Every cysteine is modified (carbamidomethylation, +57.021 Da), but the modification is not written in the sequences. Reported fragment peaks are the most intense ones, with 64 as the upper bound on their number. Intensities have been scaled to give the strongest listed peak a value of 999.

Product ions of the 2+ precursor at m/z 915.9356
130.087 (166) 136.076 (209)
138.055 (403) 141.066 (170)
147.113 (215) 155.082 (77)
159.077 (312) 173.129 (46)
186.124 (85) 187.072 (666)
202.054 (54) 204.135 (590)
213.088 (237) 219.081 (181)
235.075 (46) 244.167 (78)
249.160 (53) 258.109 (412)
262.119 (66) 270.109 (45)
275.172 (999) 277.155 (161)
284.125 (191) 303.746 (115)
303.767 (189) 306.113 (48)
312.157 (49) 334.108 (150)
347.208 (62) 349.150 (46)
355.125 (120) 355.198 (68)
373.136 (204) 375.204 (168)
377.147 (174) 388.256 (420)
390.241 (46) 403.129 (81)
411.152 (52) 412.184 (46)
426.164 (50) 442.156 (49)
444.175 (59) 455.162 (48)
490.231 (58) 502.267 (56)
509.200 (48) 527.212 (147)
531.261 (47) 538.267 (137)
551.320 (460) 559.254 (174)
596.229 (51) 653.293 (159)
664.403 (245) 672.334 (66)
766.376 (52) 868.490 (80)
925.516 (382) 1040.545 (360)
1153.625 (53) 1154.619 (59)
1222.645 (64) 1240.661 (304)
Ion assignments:
y1-NH3	130.087
Y immonium	136.076
y1	147.113
a2	159.077
y2-H2O	186.124
b2	187.072
y2	204.135
AM(ox) internal	219.081
M(ox)S internal	235.075
IY-CO internal	249.160
b3	258.109
GGF internal	262.119
y3	275.172
IY internal	277.155
AM(ox)S internal	306.113
DAM(ox) internal	334.108
b4-H2O	355.125
b4	373.136
GGFI internal	375.204
DGGF internal	377.147
y4	388.256
IYI internal	390.241
b5-H2O	426.164
b5	444.175
b6-CH4SO	527.212
y5	551.320
y6	664.403
y8	868.490
y9	925.516
y10	1040.545
y11	1153.625
y11 M+1	1154.619
y12-H2O	1222.645
y12	1240.661
Match: GEADAM(ox)SLDGGFIYIAGK [99%]
Mods: oxidation on M6; Formula: C80H123N19O28S; Monoisotopic mass: 1829.8506 Da; Matched intensity: 72%; Bond coverage: 15 of 17

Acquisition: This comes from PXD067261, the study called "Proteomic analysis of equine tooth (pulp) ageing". Sample source (organism): Equus caballus. nanoLC C18 90-min gradient, Q Exactive HF data-dependent top-16 HCD, label-free quantification. Conditions of this sample: material: dental pulp of cheek tooth; extract: guanidine hydrochloride extract. The digest was prepared with trypsin. Acquisition instrument: Q Exactive HF.